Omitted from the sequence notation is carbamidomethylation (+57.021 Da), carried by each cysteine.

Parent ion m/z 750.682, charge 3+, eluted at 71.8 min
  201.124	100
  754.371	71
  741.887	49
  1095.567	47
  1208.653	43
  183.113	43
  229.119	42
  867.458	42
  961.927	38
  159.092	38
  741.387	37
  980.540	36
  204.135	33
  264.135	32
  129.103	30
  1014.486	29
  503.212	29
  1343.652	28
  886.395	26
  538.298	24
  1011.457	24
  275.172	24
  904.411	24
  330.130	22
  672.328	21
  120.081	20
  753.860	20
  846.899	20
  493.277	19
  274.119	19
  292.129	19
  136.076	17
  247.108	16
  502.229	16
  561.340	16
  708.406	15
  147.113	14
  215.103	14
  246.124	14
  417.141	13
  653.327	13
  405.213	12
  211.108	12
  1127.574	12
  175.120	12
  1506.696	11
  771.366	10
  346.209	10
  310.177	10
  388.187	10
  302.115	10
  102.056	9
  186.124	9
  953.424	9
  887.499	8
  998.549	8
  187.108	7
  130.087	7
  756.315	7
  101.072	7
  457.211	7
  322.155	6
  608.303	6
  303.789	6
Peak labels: a1 = 102.056, immonium F = 120.081, y1-H2O = 129.103, y1-NH3 = 130.087, immonium Y = 136.076, y1 = 147.113, immonium W = 159.092, y2-H2O = 186.124, y2-NH3 = 187.108, a2 = 201.124, y2 = 204.135, b2-H2O = 211.108, internal VD = 215.103, b2 = 229.119, internal DW-CO = 274.119, y3 = 275.172, internal DW = 302.115, b3-H2O = 310.177, internal VDD = 330.130, y4 = 346.209, internal DDW = 417.141, y5 = 493.277, y6 = 608.303, y12²⁺ = 672.328, y13²⁺ = 753.860, y7 = 771.366, y14²⁺ = 846.899, y8 = 886.395, y15²⁺ = 904.411, y16²⁺ = 961.927, y17²⁺ = 1011.457, y9 = 1014.486, y10 = 1127.574, y12 = 1343.652
ID: EVVDDWYSEIKDYDFAAGK
Probability: 0.99
Calculated monoisotopic mass: 2249.0164 Da; Share of listed intensity explained: 53%; Cleavages seen: 16 of 18; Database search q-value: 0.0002; Protein match: Uncharacterized protein LOC116291892 isoform X2 (LOC116291892, A0A6P8HJE1); Measured neutral mass: 2249.024 Da

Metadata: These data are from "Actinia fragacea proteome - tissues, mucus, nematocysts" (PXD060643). Organism(s): Actinia fragacea. Experimental condition: extract: SDT buffer protein extract, trypsin digest. Cleaved with trypsin. These are HCD spectra acquired on Q Exactive HF.